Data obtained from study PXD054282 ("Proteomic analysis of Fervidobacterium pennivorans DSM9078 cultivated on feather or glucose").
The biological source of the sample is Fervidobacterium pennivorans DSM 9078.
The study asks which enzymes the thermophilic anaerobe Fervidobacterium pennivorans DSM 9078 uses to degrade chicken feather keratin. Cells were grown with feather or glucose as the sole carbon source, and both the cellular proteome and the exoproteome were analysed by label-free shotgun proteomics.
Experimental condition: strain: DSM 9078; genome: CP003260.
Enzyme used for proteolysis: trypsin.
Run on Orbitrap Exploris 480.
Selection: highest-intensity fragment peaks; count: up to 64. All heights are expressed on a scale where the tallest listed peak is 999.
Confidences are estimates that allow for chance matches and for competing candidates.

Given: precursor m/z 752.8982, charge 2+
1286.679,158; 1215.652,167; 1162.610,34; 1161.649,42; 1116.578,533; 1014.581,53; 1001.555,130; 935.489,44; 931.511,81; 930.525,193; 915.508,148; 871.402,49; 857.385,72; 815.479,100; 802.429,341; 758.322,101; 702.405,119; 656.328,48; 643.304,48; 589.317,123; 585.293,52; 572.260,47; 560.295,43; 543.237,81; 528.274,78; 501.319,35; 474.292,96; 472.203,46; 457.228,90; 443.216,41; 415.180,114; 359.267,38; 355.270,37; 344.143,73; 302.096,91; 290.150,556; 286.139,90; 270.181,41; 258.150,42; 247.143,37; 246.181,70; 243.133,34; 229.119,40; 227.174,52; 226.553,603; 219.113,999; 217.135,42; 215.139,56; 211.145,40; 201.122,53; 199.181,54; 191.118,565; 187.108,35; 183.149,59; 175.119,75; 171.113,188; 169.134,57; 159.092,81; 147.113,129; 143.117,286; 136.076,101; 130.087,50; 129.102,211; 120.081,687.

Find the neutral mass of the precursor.
1503.782 Da, from (m/z − 1.00728) × 2.

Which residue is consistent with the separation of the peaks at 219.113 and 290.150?
Here the gap is 71.037, a match for alanine (A) with its residue mass of 71.037.

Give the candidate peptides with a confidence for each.
AFAVDADLIDDIVK
Confidence in the match: 0.99

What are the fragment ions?
ion	m/z
imm F	120.081
y1-H2O+	129.102
y1-NH3+	130.087
int AV-CO	143.117
y1+	147.113
int AV	171.113
a2+	191.118
int LI-CO	199.181
int DL-CO	201.122
b2+	219.113
int LI	227.174
int DL	229.119
y2+	246.181
int AVD	286.139
b3+	290.150
int DAD	302.096
int IDD	344.143
y3+	359.267
int DADL	415.180
int DDIV	443.216
int DLID	457.228
y4+	474.292
y5+	589.317
y6+	702.405
y7+	815.479
y8+	930.525
y9+	1001.555
y10+	1116.578
y11+	1215.652
y12+	1286.679

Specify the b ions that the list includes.
b2 and b3.

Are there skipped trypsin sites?
Missed sites: 0.